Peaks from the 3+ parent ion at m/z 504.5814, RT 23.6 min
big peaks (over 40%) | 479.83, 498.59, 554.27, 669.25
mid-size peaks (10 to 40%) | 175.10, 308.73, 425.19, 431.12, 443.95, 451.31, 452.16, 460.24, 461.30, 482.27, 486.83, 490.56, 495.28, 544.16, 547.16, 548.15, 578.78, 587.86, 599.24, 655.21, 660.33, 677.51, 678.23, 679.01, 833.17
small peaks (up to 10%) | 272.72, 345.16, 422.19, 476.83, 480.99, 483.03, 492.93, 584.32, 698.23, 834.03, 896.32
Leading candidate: (+229.16)-DRDVQDESYR
Posterior probability: 99%
Modified residues: a TMT 6/10/11-plex tag on the N-terminus | Elemental formula: C59[13C]4H99N18[15N]O24 | Monoisotopic mass: 1510.7215 Da | Precursor mass error: +0.6 ppm | Explained intensity: 57% | Bond coverage: 7 of 9 | Organism: Mus musculus | Residues the ladder does not order: R2-D3, V4-Q5
Fragment matches:
- y1+, 175.10
- b3++, 308.73
- b1+, 345.16
- b5++, 422.19
- y3+, 425.19
- b6++, 479.83
- prec-H2O+++, 498.59
- b7++, 544.16
- y4+, 554.27
- b8-H2O++, 578.78
- y9++, 584.32
- b8++, 587.86
- b3-NH3+, 599.24
- b9-H2O++, 660.33
- y5+ or b9++, 669.25
- b4-NH3+, 698.23
- y7+, 896.32

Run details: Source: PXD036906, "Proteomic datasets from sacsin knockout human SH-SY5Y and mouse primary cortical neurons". Species of origin: Mus musculus. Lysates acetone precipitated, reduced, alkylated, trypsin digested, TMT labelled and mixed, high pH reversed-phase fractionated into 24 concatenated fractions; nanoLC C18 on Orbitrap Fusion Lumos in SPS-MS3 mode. The proteins underwent trypsin digestion. Fragmentation mode: CID. Fragment tolerance: 0.5 m/z.